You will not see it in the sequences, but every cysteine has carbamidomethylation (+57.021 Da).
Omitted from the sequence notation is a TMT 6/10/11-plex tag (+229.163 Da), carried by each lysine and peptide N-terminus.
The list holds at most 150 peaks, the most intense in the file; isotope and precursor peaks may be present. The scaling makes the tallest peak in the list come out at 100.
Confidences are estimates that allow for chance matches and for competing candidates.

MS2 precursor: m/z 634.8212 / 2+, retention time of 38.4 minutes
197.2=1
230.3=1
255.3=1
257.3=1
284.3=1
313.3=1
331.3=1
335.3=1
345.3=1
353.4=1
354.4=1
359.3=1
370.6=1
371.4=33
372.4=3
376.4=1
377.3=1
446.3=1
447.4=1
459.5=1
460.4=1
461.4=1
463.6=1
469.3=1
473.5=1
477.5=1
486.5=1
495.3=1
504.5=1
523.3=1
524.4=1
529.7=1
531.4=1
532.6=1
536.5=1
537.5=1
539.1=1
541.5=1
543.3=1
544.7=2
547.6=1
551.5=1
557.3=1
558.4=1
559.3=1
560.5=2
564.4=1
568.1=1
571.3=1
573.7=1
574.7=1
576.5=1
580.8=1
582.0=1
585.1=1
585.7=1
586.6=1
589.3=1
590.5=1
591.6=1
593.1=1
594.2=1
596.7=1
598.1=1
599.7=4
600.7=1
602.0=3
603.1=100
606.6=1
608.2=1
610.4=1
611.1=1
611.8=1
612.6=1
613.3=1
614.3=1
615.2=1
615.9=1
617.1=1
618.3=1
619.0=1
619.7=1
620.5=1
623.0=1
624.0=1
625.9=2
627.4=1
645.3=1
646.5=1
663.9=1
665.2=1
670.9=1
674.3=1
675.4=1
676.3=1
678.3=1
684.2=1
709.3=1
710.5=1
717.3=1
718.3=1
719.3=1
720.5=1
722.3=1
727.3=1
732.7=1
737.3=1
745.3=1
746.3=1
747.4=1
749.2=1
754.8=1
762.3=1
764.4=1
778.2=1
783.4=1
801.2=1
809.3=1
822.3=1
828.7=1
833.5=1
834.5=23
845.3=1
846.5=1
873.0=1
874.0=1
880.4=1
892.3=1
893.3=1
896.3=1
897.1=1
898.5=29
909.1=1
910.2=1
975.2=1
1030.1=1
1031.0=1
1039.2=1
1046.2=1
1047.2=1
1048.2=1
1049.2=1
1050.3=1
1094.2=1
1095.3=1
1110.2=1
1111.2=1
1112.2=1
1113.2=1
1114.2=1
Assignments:
371.4,y3
898.5,b5
372.4,y3 isotope
Candidate: M[+15.9949]CFVDPVR [uncertain]

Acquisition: Sample origin: Homo sapiens. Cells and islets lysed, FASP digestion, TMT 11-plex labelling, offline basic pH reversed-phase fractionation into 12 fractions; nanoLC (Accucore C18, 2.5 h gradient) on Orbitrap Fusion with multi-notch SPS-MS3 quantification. Recorded for this sample: run type: fraction series; material: hiPSC-derived pancreatic endocrine cells and adult pancreatic islets (mixed in TMT pool); extract: basic pH reversed-phase peptide fraction. Enzyme: trypsin. The instrument in this experiment was Orbitrap Fusion; ions were fragmented by CID. Fragments were measured at unit resolution, so match them within 0.5 m/z.